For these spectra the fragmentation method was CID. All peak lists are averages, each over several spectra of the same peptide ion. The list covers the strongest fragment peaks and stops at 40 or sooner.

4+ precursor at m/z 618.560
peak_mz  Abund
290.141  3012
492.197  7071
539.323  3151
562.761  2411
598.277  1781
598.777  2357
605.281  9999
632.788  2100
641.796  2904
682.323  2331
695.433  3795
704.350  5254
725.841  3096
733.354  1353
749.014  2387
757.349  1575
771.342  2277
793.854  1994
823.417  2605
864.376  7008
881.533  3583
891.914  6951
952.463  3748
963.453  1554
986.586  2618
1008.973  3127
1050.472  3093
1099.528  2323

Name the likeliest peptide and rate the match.
  LLPMPHPVVGHDGASVC[+57.0215]VISDDR [firm]

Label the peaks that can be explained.
y(2): 290.141
y(4): 492.197
y(5): 605.281
y(6): 704.350
y(7): 864.376
y(8): 963.453
y(9): 1050.472
y(15)++: 793.854
y(17)++: 891.914
y(19)++: 1008.973
y(21)+++: 749.014